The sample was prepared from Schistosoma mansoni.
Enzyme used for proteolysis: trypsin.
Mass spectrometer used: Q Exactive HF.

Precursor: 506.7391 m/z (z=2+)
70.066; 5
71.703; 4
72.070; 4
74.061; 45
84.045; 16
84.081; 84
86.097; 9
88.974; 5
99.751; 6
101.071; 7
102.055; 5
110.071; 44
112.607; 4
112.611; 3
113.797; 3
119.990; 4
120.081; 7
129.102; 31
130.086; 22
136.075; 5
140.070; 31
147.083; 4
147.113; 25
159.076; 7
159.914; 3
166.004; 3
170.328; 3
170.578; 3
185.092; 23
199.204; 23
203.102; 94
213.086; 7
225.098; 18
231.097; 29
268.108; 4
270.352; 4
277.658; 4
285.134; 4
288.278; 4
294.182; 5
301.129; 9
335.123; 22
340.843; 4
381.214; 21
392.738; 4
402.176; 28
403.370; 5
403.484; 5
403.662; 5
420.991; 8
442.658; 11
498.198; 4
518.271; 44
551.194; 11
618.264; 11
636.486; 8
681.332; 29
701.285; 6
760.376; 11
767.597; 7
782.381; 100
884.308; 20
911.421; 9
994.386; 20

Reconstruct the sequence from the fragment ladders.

Charge 2+ and m/z 506.7391 put the neutral mass of the precursor at 1011.464 Da.

Reading from the C-terminal end, the y series starts at water plus a proton (19.018):
y1 147.113: +128.095 = K
y2 294.182: +147.069 = F
y3 381.214: +87.032 = S
y4 518.271: +137.057 = H
y5 681.332: +163.061 = Y
y6 782.381: +101.049 = T
y7 911.421: +129.040 = E
How far from the last y ion to MH+? 101.05 = T

We match the spectrum to TETYHSFK, calculated mass 1011.466 Da.

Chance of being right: 99%
Matched peaks:
a1	74.061
E-H2O immonium	84.045
K-NH3 immonium	84.081
E immonium	102.055
H immonium	110.071
F immonium	120.081
y1-H2O	129.102
y1-NH3	130.086
Y immonium	136.075
y1	147.113
a2	203.102
b2-H2O	213.086
internal HS	225.098
b2	231.097
y2	294.182
internal YH	301.129
y3	381.214
internal TYH	402.176
y4	518.271
y5	681.332
b6-H2O	701.285
y6	782.381
y7	911.421